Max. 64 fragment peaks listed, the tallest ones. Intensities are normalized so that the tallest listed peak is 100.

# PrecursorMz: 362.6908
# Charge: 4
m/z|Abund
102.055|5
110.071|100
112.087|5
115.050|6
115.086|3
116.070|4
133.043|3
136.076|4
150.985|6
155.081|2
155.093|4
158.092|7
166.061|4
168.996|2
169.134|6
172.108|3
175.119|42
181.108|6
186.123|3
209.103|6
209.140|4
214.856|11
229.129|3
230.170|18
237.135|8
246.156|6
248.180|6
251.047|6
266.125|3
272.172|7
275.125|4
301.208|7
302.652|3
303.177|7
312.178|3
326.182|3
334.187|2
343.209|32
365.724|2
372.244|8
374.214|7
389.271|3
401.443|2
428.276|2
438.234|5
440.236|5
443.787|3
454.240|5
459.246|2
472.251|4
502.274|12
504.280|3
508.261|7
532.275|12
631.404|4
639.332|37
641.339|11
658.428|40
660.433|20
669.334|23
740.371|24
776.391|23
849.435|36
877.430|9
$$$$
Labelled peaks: y1 = 175.119; y2 = 246.156; y3 = 343.209; y3^2 = 172.108; y4 = 472.251; b1 = 301.208; b2 = 372.244; b3 = 532.275; b4 = 669.334; b5 = 740.371; b6 = 877.430; y1-17 = 158.092; y2-17 = 229.129; y3-17 = 326.182; y4-18 = 454.240; a3 = 504.280; a4 = 641.339; a6 = 849.435; internal HA-28 = 181.108; internal HA = 209.103; internal HV-28 = 209.140; internal HV = 237.135; imm(E) = 102.055; imm(H) = 110.071; imm(R-17) = 112.087; imm(C(cam)) = 133.043; intact tag = 230.170
Proposed peptide: [TMT6plex]-AAC[Carbamidomethyl]HAHVEPAR (prob. 99%)
Calculated monoisotopic mass: 1446.7353 Da
Bond coverage: 10 of 10
Precursor neutral mass: 1446.734 Da
Order not shown by the fragments: none

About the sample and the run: This one is from Homo sapiens. Sample conditions: material: esophageal biopsy; multiplexed: Barrett's esophagus, paired adjacent normal and non-Barrett's control biopsies. The digesting enzyme was trypsin. The spectra were recorded on Q Exactive HF-X. Fragments with a clear isotope pattern were recalculated as singly charged ions.